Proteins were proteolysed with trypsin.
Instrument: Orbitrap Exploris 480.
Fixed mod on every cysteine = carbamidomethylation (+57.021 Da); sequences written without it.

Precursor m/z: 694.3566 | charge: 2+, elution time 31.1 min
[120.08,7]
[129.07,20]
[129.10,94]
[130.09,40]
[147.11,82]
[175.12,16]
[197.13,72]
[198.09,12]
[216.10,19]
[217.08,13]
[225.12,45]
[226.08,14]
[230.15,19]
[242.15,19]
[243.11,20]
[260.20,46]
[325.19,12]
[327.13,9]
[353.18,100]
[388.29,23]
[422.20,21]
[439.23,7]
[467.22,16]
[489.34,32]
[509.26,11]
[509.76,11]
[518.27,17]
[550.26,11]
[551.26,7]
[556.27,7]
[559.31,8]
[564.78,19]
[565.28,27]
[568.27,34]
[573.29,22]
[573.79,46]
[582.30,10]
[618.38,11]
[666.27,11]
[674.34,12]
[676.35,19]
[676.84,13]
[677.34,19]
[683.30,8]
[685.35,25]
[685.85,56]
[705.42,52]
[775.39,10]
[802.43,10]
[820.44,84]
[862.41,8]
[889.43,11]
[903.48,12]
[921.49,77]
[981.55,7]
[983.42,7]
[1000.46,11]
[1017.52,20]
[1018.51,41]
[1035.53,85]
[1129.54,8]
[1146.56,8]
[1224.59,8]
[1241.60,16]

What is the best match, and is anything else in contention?
#1 (pyro)-QLQNTDSETKIK (near certain)

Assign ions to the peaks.
mz,ion
129.10,y1-H2O
130.09,y1-NH3
147.11,y1
197.13,a2
198.09,int(NT-H2O)
216.10,int(NT)
217.08,int(TD)
225.12,b2
230.15,int(TK)
242.15,int(LQ)
243.11,int(QN)
260.20,y2
325.19,a3
353.18,b3
388.29,y3
439.23,a4
467.22,b4
489.34,y4
509.26,y9-H2O 2+
509.76,y9-NH3 2+
518.27,y9 2+
550.26,b5-H2O
568.27,b5
573.29,y10-H2O 2+
573.79,y10-NH3 2+
582.30,y10 2+
618.38,y5
666.27,b6-NH3
683.30,b6
685.35,p-H2O 2+
685.85,p-NH3 2+
705.42,y6
802.43,y7-H2O
820.44,y7
903.48,y8-H2O
921.49,y8
1017.52,y9-H2O
1018.51,y9-NH3
1035.53,y9
1146.56,y10-NH3
1241.60,b11